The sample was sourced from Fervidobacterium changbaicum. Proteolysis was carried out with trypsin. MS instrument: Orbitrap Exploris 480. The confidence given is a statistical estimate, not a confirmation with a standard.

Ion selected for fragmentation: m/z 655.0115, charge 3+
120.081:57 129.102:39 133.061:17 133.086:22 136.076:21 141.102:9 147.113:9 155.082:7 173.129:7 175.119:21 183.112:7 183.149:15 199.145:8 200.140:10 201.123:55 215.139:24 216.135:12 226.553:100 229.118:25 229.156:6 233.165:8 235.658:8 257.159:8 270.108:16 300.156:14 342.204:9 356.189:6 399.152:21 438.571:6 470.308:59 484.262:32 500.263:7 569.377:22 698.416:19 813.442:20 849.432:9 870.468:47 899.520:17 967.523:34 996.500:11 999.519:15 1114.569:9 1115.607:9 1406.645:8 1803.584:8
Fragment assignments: 175.119 -> y1 +R, 470.308 -> y4 +PVV, 235.658 -> y4++, 569.377 -> y5 +V, 698.416 -> y6 +E, 813.442 -> y7 +D, 870.468 -> y8 +G, 967.523 -> y9 +P, 484.262 -> y9++, 229.118 -> b2 +DL, 342.204 -> b3 +L, 849.432 -> b7, 996.500 -> b8 +F, 257.159 -> y2-NH3, 201.123 -> a2, 155.082 -> int(PG), 199.145 -> int(VV), 216.135 -> int(SK), 270.108 -> int(PGD), 399.152 -> int(PGDE), 120.081 -> imm(F), 136.076 -> imm(Y)
Possible identities:
* DLLSKYEFPGDEVPVVR [99%]
Chemical formula: C90H139N21O28 | Calculated monoisotopic mass: 1962.0098 Da | Matched intensity: 58% | Cleavages seen: 10 of 16 | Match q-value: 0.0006 | Protein's organism: Fervidobacterium changbaicum | Precursor neutral mass: 1962.013 Da